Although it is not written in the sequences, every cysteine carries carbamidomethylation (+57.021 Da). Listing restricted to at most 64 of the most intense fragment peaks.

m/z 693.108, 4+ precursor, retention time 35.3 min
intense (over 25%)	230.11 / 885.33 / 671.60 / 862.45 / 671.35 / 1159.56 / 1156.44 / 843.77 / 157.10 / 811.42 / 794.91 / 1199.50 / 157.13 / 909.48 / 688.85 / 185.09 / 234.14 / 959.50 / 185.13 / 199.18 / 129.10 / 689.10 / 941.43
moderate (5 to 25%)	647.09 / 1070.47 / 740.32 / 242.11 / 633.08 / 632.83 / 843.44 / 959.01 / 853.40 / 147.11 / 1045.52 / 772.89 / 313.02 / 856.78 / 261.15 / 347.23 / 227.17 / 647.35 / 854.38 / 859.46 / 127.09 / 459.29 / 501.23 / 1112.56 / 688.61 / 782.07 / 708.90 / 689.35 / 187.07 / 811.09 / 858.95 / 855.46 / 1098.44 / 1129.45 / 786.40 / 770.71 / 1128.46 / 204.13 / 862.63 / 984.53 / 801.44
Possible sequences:
* SPGPSGQELVTKPEHLQESNGHLISK: 99%
Modified residues: none
Theoretical neutral mass: 2768.4093 Da
Protein match: Starch-binding domain-containing protein 1 (STBD1, O95210)
Measured neutral mass: 2768.403 Da
Fragment assignments: 671.60 is y25^4 iso1, 862.45 is y24^3, 671.35 is y25^4, 843.77 is y23^3 iso1, 157.10 is a2, 794.91 is y14^2, 909.48 is y16^2, 688.85 is prec-NH3^4, 185.09 is b2, 234.14 is y2, 129.10 is y1-H2O, 689.10 is prec-NH3^4 iso1, 647.09 is y24^4, 740.32 is b8, 242.11 is b3, 633.08 is y23^4 iso1, 632.83 is y23^4, 843.44 is y23^3, 959.01 is y17^2, 853.40 is b9, 147.11 is y1, 772.89 is b15^2, 347.23 is y3, 1112.56 is y10, 688.61 is prec-H2O^4, 782.07 is y21^3, 811.09 is y22^3, 858.95 is y15^2, 855.46 is y8, 786.40 is y14-NH3^2, 770.71 is b22^3

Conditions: Taxon: Homo sapiens. Peptide fragmentation: HCD.